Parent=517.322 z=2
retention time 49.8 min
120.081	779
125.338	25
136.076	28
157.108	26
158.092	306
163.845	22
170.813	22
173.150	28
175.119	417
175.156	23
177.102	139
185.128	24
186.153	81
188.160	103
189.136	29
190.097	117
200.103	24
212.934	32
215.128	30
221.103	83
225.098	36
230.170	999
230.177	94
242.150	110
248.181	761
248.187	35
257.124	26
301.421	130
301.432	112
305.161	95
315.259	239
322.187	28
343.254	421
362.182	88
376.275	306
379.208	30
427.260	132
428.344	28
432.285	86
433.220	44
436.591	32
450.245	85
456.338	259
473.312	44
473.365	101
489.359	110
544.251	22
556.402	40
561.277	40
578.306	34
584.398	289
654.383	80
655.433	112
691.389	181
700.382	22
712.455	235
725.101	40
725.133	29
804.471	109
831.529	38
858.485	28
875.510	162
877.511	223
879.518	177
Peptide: (tmt)-LLQAGFR
Est. probability: 0.99
Competing matches: none in contention
Mods: a TMT 6/10/11-plex tag on the N-terminus | Intensity explained: 57% | Bond coverage: 6 of 6 | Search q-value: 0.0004 | Measured neutral mass: 1032.629 Da
Annotated peaks:
120.081	779 [Imm-F]
125.338	25 [?]
136.076	28 [?]
157.108	26 [y1-H2O]
158.092	306 [y1-NH3]
163.845	22 [?]
170.813	22 [?]
173.150	28 [?]
175.119	417 [y1]
175.156	23 [?]
177.102	139 [?]
185.128	24 [?]
186.153	81 [?]
188.160	103 [?]
189.136	29 [?]
190.097	117 [?]
200.103	24 [internal QA]
212.934	32 [?]
215.128	30 [?]
221.103	83 [?]
225.098	36 [?]
230.170	999 [intact tag]
230.177	94 [?]
242.150	110 [internal LQ]
248.181	761 [?]
248.187	35 [?]
257.124	26 [internal QAG]
301.421	130 [?]
301.432	112 [?]
305.161	95 [y2-NH3]
315.259	239 [a1]
322.187	28 [y2]
343.254	421 [b1]
362.182	88 [y3-NH3]
376.275	306 [?]
379.208	30 [y3]
427.260	132 [?]
428.344	28 [a2]
432.285	86 [?]
433.220	44 [y4-NH3]
436.591	32 [?]
450.245	85 [y4]
456.338	259 [b2]
473.312	44 [?]
473.365	101 [?]
489.359	110 [?]
544.251	22 [?]
556.402	40 [a3]
561.277	40 [y5-NH3]
578.306	34 [y5]
584.398	289 [b3]
654.383	80 [?]
655.433	112 [b4]
691.389	181 [y6]
700.382	22 [?]
712.455	235 [b5]
725.101	40 [?]
725.133	29 [?]
804.471	109 [?]
831.529	38 [?]
858.485	28 [?]
875.510	162 [?]
877.511	223 [?]
879.518	177 [?]

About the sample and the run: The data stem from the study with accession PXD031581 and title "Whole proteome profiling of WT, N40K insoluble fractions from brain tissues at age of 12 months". Taxon: Mus musculus. Sample conditions: run type: fraction series; material: hippocampus; time: 12 months of age; extract: RIPA-insoluble fraction (8 M urea, 2% SDS); tmt mix: wild type and N40K transgenic; fraction: 29. Enzyme: trypsin. Instrument = Q Exactive HF; fragmentation = HCD.